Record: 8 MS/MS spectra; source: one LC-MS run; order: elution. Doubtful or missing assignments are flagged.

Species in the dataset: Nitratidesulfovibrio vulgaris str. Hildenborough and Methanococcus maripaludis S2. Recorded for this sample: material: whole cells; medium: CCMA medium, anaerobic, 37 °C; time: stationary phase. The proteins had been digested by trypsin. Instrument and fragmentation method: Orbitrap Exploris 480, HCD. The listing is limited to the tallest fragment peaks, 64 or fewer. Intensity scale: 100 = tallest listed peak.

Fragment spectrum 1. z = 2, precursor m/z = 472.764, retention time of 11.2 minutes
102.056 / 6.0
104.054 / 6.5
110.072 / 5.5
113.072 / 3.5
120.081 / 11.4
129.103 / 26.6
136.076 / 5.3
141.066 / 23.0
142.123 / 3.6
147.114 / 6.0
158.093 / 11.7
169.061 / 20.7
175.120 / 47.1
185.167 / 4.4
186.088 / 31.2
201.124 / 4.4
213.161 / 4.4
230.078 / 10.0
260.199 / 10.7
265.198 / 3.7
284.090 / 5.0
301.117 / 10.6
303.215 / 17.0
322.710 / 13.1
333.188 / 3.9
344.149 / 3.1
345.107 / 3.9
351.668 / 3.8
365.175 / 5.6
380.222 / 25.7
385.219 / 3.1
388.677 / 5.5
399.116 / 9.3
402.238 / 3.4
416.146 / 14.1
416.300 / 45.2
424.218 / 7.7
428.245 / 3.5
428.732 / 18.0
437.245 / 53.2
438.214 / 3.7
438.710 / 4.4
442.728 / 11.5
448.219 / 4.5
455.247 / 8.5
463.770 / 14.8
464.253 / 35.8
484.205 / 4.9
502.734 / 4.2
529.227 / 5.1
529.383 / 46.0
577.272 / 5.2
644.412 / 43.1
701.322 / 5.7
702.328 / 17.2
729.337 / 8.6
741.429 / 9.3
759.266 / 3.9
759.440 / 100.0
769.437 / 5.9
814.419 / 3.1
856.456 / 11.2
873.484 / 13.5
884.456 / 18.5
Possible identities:
1. ANDDILKR, 0.99
PTMs: none | Intensity explained: 68% | From protein: Related to iron-sulfur flavoprotein of Methanosarcina thermophila (MMP0614, Q6LZL1) | Location: 109-116
Labelled peaks: a2 = 158.093 | b2-NH3 = 169.061 | y1 = 175.120 | b2 = 186.088 | int. ND = 230.078 | y4++ = 265.198 | b3-NH3 = 284.090 | b3 = 301.117 | y2 = 303.215 | y5++ = 322.710 | int. DDI = 344.149 | int. NDD = 345.107 | y6++ = 380.222 | b4-NH3 = 399.116 | b4 = 416.146 | y3 = 416.300 | y7-NH3++ = 428.732 | y7++ = 437.245 | p-NH3++ = 464.253 | b5 = 529.227 | y4 = 529.383 | y5 = 644.412 | y6-H2O = 741.429 | y6 = 759.440 | y7-NH3 = 856.456 | y7 = 873.484

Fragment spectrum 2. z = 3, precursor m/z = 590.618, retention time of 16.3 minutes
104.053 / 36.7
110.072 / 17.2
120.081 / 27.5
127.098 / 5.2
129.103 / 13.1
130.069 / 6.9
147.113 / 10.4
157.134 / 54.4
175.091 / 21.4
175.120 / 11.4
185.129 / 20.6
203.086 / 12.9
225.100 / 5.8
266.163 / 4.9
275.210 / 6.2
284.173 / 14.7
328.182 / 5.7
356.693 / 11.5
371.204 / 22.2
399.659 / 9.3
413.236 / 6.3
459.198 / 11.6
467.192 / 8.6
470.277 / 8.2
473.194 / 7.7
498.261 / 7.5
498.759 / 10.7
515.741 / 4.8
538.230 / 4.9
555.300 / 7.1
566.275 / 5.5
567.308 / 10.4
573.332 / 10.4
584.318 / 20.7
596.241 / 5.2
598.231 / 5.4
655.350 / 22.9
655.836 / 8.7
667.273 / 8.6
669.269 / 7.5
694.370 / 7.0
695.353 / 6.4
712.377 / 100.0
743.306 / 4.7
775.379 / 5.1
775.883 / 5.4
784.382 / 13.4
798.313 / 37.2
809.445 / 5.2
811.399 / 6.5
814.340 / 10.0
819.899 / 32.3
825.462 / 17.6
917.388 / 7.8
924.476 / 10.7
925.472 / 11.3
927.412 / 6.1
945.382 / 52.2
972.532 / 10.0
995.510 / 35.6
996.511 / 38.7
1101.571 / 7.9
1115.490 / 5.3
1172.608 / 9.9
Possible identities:
1. MAEEHAEFLGANVSHK, 0.99
PTMs: none | Intensity explained: 65% | From protein: 6,7-dimethyl-8-ribityllumazine synthase (ribH, P61730) | Location: 22-37
Labelled peaks: Imm-M = 104.053 | Imm-H = 110.072 | Imm-F = 120.081 | y1-H2O = 129.103 | y1 = 147.113 | a2 = 175.091 | b2 = 203.086 | int. SH = 225.100 | y2-H2O = 266.163 | y2 = 284.173 | y6++ = 328.182 | y7++ = 356.693 | y3 = 371.204 | b7++ = 399.659 | y8++ = 413.236 | int. AEEH = 467.192 | y4 = 470.277 | b8++ = 473.194 | y5 = 584.318 | b5 = 598.231 | y6 = 655.350 | b6 = 669.269 | y7-H2O = 694.370 | y7-NH3 = 695.353 | y7 = 712.377 | y14-H2O++ = 775.379 | y14-H2O++ iso1 = 775.883 | y14++ = 784.382 | b7 = 798.313 | y15++ = 819.899 | y8 = 825.462 | a8 = 917.388 | b8 = 945.382 | y9 = 972.532 | y10 = 1101.571 | b10 = 1115.490 | y11 = 1172.608

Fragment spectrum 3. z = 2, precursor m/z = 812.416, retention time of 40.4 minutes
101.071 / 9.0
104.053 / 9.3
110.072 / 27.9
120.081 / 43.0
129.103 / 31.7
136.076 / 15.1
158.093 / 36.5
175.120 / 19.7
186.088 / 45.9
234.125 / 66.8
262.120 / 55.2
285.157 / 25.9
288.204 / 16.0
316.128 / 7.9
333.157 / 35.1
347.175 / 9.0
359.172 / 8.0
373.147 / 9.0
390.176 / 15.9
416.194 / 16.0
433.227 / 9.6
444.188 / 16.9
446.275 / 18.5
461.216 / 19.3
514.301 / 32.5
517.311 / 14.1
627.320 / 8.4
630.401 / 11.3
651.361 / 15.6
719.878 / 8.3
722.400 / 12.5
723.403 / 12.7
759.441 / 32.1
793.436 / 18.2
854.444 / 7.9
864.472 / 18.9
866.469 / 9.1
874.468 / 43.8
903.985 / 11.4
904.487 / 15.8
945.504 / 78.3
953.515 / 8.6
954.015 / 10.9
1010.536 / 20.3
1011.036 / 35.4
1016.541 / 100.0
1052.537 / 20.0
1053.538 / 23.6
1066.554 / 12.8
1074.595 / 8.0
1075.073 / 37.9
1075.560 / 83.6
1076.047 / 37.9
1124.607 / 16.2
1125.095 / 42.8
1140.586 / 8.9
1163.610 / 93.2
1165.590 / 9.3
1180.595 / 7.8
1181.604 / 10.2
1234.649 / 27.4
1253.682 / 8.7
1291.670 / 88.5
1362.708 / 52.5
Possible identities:
1. NFAGAFAADELAGLTR, 0.99
PTMs: none | Intensity explained: 53% | From protein: Oxidoreductase, FAD/NAD-binding family (DVU_2360, Q729J0) | Location: 168-183
Labelled peaks: Imm-F = 120.081 | y1-NH3 = 158.093 | y1 = 175.120 | a2 = 234.125 | b2 = 262.120 | b3-NH3 = 316.128 | b3 = 333.157 | int. FAGA = 347.175 | b4 = 390.176 | b5-NH3 = 444.188 | y4 = 446.275 | b5 = 461.216 | y5 = 517.311 | y6 = 630.401 | y7 = 759.441 | y8 = 874.468 | y9 = 945.504 | y10 = 1016.541 | y11 = 1163.610 | y12 = 1234.649 | y13 = 1291.670 | y14 = 1362.708

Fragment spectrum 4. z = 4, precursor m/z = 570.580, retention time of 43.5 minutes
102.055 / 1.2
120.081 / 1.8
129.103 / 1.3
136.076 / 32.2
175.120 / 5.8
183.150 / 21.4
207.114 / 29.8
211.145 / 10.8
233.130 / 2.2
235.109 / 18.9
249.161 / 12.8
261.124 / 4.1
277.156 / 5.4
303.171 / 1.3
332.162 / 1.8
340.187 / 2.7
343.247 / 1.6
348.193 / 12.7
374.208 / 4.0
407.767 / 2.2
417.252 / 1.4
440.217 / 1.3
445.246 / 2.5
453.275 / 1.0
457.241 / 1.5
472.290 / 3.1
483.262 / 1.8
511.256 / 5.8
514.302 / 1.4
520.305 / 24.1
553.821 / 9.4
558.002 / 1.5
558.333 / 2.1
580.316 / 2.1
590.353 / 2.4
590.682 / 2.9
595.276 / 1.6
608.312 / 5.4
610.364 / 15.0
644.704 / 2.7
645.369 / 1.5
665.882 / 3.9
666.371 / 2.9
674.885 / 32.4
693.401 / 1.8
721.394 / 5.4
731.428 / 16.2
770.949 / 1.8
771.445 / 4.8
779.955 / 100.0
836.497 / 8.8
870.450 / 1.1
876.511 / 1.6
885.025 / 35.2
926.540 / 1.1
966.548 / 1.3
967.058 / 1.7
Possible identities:
1. AYLYPLPIELYEELKIRR, 0.99
PTMs: none | Intensity explained: 96% | From protein: Acetate kinase (ackA, Q726S6) | Location: 163-180
Labelled peaks: Imm-E = 102.055 | Imm-Y = 136.076 | y1 = 175.120 | int. PL-CO = 183.150 | a2 = 207.114 | int. PL = 211.145 | int. YP-CO = 233.130 | b2 = 235.109 | int. YL-CO = 249.161 | int. YP = 261.124 | int. YL = 277.156 | int. PIE = 340.187 | y5++ = 343.247 | b3 = 348.193 | int. LYP = 374.208 | y6++ = 407.767 | int. YLY = 440.217 | int. LPIE = 453.275 | y7++ = 472.290 | a4 = 483.262 | b4 = 511.256 | y12+++ = 520.305 | y8++ = 553.821 | y13+++ = 558.002 | y13+++ iso1 = 558.333 | a5 = 580.316 | y14+++ = 590.353 | y14+++ iso1 = 590.682 | b5 = 608.312 | y9++ = 610.364 | y15+++ = 644.704 | y10-H2O++ = 665.882 | y10-NH3++ = 666.371 | y10++ = 674.885 | a6 = 693.401 | b6 = 721.394 | y11++ = 731.428 | y12-H2O++ = 770.949 | y12-NH3++ = 771.445 | y12++ = 779.955 | y13++ = 836.497 | y14-NH3++ = 876.511 | y14++ = 885.025 | y7-NH3 = 926.540 | y15++ = 966.548 | y15++ iso1 = 967.058

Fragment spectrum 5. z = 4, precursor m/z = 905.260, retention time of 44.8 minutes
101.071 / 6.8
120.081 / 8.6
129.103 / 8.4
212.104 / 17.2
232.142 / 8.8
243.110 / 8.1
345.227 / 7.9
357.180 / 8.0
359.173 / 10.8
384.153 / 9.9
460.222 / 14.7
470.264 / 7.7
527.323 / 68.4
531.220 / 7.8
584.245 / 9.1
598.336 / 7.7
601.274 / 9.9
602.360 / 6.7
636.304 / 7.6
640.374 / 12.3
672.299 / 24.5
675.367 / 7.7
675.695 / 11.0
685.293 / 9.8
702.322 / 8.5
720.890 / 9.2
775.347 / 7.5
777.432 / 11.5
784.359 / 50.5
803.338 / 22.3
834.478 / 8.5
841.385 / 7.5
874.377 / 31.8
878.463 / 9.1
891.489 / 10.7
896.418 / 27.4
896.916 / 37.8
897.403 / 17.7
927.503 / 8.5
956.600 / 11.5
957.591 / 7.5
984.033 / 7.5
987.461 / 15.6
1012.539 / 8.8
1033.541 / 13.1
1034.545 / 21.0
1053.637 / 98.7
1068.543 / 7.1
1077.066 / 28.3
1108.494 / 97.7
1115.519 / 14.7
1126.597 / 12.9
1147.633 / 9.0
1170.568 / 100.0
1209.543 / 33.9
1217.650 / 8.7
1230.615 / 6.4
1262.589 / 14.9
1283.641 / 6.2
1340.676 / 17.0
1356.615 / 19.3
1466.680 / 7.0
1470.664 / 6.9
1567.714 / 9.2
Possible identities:
1. YAHLIQNDKFPIILDANGEVLSLPPIINGTLTK, 0.90
PTMs: none | Intensity explained: 29% | From protein: Phenylalanine--tRNA ligase beta subunit (pheT, Q6LXU2) | Location: 193-225
Labelled peaks: Imm-Q = 101.071 | Imm-F = 120.081 | y1-H2O = 129.103 | int. ANG = 243.110 | y10++ = 527.323 | b5 = 598.336 | b18+++ = 675.367 | b18+++ iso1 = 675.695 | b12++ = 720.890 | b13++ = 777.432 | b15++ = 891.489 | b17++ = 984.033 | b18++ = 1012.539 | y10 = 1053.637 | b19-NH3++ = 1068.543 | b19++ = 1077.066 | b20++ = 1126.597 | b22-H2O++ = 1217.650

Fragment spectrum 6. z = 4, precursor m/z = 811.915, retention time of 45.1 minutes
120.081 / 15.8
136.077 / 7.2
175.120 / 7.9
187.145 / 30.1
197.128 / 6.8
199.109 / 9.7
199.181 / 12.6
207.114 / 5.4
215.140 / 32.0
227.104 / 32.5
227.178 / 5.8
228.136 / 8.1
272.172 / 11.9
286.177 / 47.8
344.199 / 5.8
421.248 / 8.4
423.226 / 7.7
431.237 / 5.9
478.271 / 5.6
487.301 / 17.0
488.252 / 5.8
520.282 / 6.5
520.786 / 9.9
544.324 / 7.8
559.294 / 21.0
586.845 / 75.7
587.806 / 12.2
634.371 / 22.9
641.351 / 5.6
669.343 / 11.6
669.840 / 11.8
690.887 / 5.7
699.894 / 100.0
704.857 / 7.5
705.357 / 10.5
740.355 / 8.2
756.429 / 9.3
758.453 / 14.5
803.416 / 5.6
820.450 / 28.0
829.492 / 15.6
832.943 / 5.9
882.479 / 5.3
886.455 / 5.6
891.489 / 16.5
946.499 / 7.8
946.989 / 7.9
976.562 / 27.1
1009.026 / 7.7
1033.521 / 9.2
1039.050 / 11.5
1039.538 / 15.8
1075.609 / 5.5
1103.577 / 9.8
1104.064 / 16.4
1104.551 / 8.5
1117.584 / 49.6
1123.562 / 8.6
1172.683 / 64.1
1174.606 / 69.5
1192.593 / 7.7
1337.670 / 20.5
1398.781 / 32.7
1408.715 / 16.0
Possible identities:
1. ISRVEFDDIFLMPRPAEPMFITDTTFR, 0.60
Labelled peaks: Imm-F = 120.081 | y1 = 175.120 | b18+++ = 705.357 | y6 = 740.355 | b17++ = 1009.026
Probably mixed in: TLAYGPEAWFGAALR/2 at m/z 811.92, with b2 = 215.140 | b3 = 286.177 | y5 = 487.301 | y6 = 634.371 | y7 = 820.450 | y8 = 891.489 | y10 = 1117.584 | y11 = 1174.606 | y12 = 1337.670

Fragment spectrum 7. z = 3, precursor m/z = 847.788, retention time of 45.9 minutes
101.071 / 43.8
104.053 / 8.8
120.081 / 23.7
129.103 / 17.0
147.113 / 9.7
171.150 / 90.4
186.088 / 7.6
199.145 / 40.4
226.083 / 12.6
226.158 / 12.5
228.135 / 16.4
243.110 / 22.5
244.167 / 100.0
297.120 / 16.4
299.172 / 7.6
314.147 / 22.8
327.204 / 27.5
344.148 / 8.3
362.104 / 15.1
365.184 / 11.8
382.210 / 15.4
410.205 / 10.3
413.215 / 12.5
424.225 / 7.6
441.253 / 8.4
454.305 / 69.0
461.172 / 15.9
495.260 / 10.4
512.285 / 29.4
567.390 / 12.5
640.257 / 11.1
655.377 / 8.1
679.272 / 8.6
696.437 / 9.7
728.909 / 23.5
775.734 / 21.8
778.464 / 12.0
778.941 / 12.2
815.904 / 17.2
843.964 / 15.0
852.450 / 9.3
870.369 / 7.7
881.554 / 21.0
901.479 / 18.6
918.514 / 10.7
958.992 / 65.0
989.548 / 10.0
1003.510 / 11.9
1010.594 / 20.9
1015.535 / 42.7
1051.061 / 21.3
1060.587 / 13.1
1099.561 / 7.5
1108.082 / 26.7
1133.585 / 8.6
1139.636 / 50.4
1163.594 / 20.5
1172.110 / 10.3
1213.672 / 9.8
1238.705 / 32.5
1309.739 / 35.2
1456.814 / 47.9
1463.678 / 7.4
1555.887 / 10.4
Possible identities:
1. VVQNAIDDMVFAVEEGKEIPLPK, 0.99
PTMs: none | Intensity explained: 82% | From protein: F420-dependent methylenetetrahydromethanopterin dehydrogenase (mtd, Q6M099) | Location: 152-174
Labelled peaks: Imm-Q = 101.071 | Imm-M = 104.053 | Imm-F = 120.081 | y1-H2O = 129.103 | y1 = 147.113 | a2 = 171.150 | int. NA = 186.088 | b2 = 199.145 | y2-H2O = 226.158 | int. VQ = 228.135 | int. QN = 243.110 | y2 = 244.167 | int. NAI = 299.172 | int. QNA = 314.147 | b3 = 327.204 | int. IDD = 344.148 | int. DDM = 362.104 | int. VQNA = 413.215 | b4-NH3 = 424.225 | y4 = 454.305 | int. DDMV = 461.172 | b5-NH3 = 495.260 | b5 = 512.285 | y5 = 567.390 | y12++ = 655.377 | y6 = 696.437 | y13++ = 728.909 | y15++ = 843.964 | y8 = 881.554 | y16++ = 901.479 | y17++ = 958.992 | y9 = 1010.594 | y18++ = 1015.535 | y19++ = 1051.061 | y20-NH3++ = 1099.561 | y20++ = 1108.082 | y10 = 1139.636 | y21-NH3++ = 1163.594 | y21++ = 1172.110 | y11 = 1238.705 | y12 = 1309.739 | y13 = 1456.814 | y14 = 1555.887

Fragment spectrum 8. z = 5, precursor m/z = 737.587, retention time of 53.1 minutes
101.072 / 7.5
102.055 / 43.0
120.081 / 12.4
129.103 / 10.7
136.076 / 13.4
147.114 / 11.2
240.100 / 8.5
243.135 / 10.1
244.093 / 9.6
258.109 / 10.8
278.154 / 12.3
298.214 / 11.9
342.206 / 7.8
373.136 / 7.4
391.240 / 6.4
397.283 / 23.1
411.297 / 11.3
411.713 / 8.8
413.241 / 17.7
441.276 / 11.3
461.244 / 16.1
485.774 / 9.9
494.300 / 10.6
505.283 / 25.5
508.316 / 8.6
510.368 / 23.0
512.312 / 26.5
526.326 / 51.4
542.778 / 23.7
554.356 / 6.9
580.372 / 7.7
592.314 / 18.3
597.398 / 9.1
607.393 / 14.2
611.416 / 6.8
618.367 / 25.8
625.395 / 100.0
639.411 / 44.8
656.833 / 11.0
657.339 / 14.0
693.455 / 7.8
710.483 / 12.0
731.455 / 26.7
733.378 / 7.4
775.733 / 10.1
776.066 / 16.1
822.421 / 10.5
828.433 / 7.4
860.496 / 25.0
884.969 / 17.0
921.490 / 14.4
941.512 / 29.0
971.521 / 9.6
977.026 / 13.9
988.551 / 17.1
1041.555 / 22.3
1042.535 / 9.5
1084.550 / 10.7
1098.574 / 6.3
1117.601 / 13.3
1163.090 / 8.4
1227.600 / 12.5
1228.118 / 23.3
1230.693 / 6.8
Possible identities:
1. KADHAIGEVYVETNKLLAENEELEQEILNLMK, 0.99
PTMs: none | Intensity explained: 57% | From protein: Arginine--tRNA ligase (argS, Q6LYG5) | Location: 182-213
Labelled peaks: Imm-Q = 101.072 | Imm-E = 102.055 | y1-H2O = 129.103 | Imm-Y = 136.076 | y1 = 147.114 | int. EQ-H2O = 240.100 | int. EL = 243.135 | int. EN = 244.093 | int. EQ = 258.109 | y2 = 278.154 | int. LLA = 298.214 | int. ENE = 373.136 | y3 = 391.240 | b8++ = 411.713 | b9++ = 461.244 | y8-H2O++ = 485.774 | y4 = 505.283 | b10++ = 542.778 | b11++ = 592.314 | y5 = 618.367 | b12++ = 656.833 | b12++ iso1 = 657.339 | y6 = 731.455 | b21+++ = 775.733 | b21+++ iso1 = 776.066 | b8 = 822.421 | b15++ = 828.433 | y7 = 860.496 | b16++ = 884.969 | b9 = 921.490 | b17++ = 941.512 | y8-NH3 = 971.521 | b18++ = 977.026 | y8 = 988.551 | b19++ = 1041.555 | b10 = 1084.550 | b20++ = 1098.574 | y9 = 1117.601 | b21++ = 1163.090 | b22++ = 1227.600 | y10 = 1230.693